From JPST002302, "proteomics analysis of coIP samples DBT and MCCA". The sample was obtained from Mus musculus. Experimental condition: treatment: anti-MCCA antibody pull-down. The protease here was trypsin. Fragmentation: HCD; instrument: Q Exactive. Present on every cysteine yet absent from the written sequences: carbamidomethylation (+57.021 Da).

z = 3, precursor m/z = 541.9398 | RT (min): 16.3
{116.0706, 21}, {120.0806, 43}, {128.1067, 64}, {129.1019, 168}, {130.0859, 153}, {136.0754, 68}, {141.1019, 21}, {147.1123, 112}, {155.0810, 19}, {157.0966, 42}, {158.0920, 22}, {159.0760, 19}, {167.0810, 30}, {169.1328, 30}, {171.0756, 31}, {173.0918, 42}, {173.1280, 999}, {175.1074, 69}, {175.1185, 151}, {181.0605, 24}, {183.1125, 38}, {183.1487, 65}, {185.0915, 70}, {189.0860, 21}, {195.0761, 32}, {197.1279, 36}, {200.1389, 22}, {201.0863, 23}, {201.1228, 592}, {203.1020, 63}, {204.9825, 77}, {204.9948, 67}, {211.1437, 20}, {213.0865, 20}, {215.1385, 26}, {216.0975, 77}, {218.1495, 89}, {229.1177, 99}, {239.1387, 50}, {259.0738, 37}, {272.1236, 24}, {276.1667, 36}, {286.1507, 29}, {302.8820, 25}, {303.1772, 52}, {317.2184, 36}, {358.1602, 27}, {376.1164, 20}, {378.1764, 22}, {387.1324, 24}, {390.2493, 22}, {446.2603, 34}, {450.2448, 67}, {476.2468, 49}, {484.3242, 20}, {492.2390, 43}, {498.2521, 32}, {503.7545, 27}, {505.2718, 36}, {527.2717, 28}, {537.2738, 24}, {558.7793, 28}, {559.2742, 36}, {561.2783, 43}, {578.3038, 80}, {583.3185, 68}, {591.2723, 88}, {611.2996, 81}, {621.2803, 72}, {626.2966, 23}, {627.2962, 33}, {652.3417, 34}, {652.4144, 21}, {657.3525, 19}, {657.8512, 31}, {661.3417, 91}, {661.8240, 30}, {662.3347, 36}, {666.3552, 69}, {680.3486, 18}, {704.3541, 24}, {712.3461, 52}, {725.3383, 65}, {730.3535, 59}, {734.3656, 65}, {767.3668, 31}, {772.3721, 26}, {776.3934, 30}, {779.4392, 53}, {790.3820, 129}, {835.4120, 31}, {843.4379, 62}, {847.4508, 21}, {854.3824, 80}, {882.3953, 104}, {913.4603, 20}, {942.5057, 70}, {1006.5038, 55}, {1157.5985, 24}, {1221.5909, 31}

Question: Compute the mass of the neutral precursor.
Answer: That works out to 1622.798 Da: (m/z − 1.00728) × 3.

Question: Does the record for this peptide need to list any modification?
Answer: Yes, specifically oxidation on M9.

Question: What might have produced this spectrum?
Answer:
  SLTTSQYLM[+15.9949]HEVAK (very strong)

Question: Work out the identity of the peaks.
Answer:
129.1019  y1-H2O+
130.0859  y1-NH3+
136.0754  imm(Y)
147.1123  y1+
171.0756  int. TS-H2O
173.1280  a2+
175.1074  int. TT-CO
183.1125  b2-H2O+
185.0915  int. TT-H2O
189.0860  int. TS
197.1279  int. LT-H2O
200.1389  y2-H2O+
201.1228  b2+
203.1020  int. TT
215.1385  int. LT
216.0975  int. SQ
218.1495  y2+
229.1177  int. EV
317.2184  y3+
446.2603  y4+
503.7545  y8++
558.7793  y9-H2O++
559.2742  y9-NH3++
583.3185  y5+
611.2996  y10++
661.8240  y11++
666.3552  y6-CH4SO+
680.3486  y12-CH4SO++
712.3461  y12++
730.3535  y6+
779.4392  y7-CH4SO+
843.4379  y7+
942.5057  y8-CH4SO+
1006.5038  y8+
1157.5985  y10-CH4SO+
1221.5909  y10+

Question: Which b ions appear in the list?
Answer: b2.